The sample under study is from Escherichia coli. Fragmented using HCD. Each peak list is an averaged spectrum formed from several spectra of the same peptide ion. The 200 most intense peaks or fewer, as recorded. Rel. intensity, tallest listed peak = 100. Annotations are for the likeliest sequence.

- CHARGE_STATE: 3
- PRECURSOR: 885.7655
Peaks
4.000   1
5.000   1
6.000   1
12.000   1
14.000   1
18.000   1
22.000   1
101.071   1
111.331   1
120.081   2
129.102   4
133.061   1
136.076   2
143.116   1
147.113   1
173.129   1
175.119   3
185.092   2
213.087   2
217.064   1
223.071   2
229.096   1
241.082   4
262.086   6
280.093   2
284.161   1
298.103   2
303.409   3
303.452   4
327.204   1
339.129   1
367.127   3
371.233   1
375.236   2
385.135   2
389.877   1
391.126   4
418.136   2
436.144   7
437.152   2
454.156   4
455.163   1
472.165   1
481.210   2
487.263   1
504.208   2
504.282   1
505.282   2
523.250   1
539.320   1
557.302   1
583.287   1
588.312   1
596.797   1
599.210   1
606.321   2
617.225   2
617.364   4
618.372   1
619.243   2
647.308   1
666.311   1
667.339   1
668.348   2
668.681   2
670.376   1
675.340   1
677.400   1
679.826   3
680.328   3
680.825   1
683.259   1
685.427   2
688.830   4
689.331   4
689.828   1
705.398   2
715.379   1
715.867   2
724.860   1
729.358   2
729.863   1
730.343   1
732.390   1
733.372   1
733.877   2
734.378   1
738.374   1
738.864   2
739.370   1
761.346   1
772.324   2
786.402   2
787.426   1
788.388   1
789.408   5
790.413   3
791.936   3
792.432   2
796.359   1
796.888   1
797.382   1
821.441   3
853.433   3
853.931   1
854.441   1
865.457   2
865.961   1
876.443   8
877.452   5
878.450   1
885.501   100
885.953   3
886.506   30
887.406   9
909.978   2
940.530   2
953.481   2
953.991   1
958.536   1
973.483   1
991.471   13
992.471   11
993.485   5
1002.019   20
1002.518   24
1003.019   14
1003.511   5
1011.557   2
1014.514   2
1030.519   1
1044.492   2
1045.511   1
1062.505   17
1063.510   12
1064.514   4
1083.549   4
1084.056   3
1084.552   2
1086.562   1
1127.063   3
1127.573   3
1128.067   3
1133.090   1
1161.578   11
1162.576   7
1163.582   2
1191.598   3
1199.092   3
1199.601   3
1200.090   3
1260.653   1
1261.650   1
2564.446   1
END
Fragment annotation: y1 +R = 175.119, y3 +SI = 375.236, y4 +E = 504.282, y5 +I = 617.364, y6 +D = 732.390, y7 +G = 789.408, y8 +S = 876.443, y9 +D = 991.471, y10 +A = 1062.505, y11 +V = 1161.578, y12 +V = 1260.653, y21²⁺ = 1133.090, b2 +M[+15.9949]N = 262.086, b3 +E = 391.126, b4 +L = 504.208, b5 +D = 619.243, y10-H2O = 1044.492, y10-NH3²⁺ = 523.250, y15-NH3²⁺ = 796.888, b7-NH3 = 772.324, b8-CH4SO = 853.433, b13-H2O²⁺ = 738.864, b14-H2O²⁺ = 788.388, internal-IKQ[+0.9840] = 371.233, imm. F = 120.081, y5 13C = 618.372, b13-H2O²⁺ 13C = 739.370, y7 13C = 790.413, y15-NH3²⁺ 13C = 797.382, b8-CH4SO 13C = 854.441, y8 13C = 877.452, y8 13C2 = 878.450, y9 13C = 992.471, y9 13C2 = 993.485, y10-H2O 13C = 1045.511, y10 13C = 1063.510, y10 13C2 = 1064.514, y11 13C = 1162.576, y11 13C2 = 1163.582, y12 13C = 1261.650
Matches:
1) M[+15.9949]NELDGIKQ[+0.9840]FTTVVADSGDIESIR (secure, 98%)
Monoisotopic mass: 2654.2745 Da | Cleavages seen: 15 of 23 | From protein: Transaldolase A (talA, P0A867) | Location: 1-24 | Species: Escherichia coli | Residues whose order the peaks leave open: M1-N2, G6-T12, S22-I23